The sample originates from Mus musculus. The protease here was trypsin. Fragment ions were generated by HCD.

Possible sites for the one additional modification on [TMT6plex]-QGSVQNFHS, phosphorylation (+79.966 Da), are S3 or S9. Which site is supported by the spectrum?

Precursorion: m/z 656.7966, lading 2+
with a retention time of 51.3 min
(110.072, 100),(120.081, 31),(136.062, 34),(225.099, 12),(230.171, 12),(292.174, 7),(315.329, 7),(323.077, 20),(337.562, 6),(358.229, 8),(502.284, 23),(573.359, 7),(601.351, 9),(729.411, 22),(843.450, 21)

b3 at 502.284, b5 at 729.411 and b6 at 843.450: consistent with S9, not with S3. The site is S9, that is, [TMT6plex]-QGSVQNFHS[Phospho].

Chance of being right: 0.99
Assignments: imm(H) at 110.072; imm(F) at 120.081; b3 at 502.284; b5 at 729.411; b6 at 843.450; y2 at 323.077; cleaved tag at 230.171; y2-H3PO4 at 225.099; b4 at 601.351; b1 at 358.229; a4 at 573.359